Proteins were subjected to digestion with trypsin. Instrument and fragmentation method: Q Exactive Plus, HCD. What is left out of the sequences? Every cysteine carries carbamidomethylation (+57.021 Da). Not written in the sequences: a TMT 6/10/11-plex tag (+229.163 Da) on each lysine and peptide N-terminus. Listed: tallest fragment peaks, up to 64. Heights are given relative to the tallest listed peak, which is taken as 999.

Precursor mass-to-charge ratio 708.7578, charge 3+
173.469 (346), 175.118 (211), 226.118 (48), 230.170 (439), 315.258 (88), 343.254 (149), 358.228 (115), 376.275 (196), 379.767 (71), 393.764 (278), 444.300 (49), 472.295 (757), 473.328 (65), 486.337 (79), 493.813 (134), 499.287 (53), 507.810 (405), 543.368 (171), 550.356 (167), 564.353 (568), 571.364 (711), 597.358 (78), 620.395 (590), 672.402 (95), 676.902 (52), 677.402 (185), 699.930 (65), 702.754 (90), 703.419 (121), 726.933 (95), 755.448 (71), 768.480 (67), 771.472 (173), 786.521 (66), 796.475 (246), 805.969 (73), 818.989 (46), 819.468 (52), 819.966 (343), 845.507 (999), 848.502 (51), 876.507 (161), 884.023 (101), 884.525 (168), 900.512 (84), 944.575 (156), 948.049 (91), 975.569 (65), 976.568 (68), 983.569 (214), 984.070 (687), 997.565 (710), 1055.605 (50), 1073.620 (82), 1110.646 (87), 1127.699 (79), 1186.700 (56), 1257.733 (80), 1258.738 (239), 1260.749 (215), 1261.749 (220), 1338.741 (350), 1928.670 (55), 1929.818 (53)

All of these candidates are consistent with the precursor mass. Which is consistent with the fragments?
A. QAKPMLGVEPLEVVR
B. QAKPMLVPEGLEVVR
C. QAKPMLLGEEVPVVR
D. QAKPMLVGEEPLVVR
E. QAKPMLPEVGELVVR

E, that is, QAKPMLPEVGELVVR. Per candidate, the matched b and y ions number 16 for A, 18 for B, 15 for C, 17 for D and 23 for E.

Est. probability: 99%
Ions assigned: y1 = 175.118, cleaved tag = 230.170, b1 = 358.228, b3++ = 393.764, y4 = 486.337, y9++ = 499.287, b5++ = 507.810, b6++ = 564.353, y6 = 672.402, b8++ = 677.402, precursor-H2O+++ = 702.754, b9++ = 726.933, b10++ = 755.448, y7 = 771.472, b3 = 786.521, b11++ = 819.966, y13++ = 848.502, b12++ = 876.507, y14++ = 884.023, y14++ iso1 = 884.525, y8 = 900.512, b14++ = 975.569, y9 = 997.565, y10 = 1110.646, b6 = 1127.699, y12 = 1338.741